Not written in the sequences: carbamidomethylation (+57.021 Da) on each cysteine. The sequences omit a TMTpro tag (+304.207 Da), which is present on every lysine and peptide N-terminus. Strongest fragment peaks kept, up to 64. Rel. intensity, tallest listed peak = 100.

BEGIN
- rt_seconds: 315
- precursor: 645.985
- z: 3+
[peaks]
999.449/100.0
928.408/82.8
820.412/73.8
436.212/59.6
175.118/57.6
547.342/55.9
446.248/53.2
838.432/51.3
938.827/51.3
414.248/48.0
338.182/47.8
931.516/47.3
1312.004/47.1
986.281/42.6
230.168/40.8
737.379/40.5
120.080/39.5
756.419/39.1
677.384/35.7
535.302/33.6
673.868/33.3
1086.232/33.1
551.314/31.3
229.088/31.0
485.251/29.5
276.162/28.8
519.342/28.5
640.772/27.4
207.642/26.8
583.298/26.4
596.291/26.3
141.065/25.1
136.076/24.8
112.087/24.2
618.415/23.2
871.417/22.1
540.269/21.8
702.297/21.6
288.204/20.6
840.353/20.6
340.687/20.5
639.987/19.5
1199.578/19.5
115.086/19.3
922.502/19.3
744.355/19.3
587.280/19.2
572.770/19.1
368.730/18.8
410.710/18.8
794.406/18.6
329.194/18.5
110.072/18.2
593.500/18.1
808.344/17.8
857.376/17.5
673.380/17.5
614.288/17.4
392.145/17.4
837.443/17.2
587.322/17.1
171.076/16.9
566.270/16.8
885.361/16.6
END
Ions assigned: 175.118 = y1+ +R, 338.182 = y2+ +Y, 485.251 = y3+ +F, 614.288 = y4+ +E, 857.376 = y6+ +QD, 928.408 = y7+ +A, 999.449 = y8+ +A, 1199.578 = y10+ +TV, 551.314 = b2+ +VM[Oxidation], 737.379 = b4+ +EG, 838.432 = b5+ +T, 596.291 = y4-H2O+, 840.353 = y6-NH3+, 673.380 = b4-CH4SO+, 820.412 = b5-H2O+, 639.987 = precursor-H2O+++, 392.145 = DEF internal, 112.087 = immonium R-NH3, 120.080 = immonium F, 136.076 = immonium Y
Leading candidate: VM[Oxidation]EGTVAAQDEFYR (very strong, 99%)
Theoretical neutral mass: 1934.9369 Da
Explained intensity: 38%
Cleavages seen: 10 of 13
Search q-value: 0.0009
Protein's organism: Homo sapiens
Measured neutral mass: 1934.933 Da
Order not shown by the fragments: V1-M2, E3-G4, Q9-D10

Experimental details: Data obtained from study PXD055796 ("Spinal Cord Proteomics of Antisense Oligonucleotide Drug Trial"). The origin of the sample is Homo sapiens. Proteolysis was carried out with trypsin. Instrument used: Orbitrap Astral. Fragmentation used: HCD.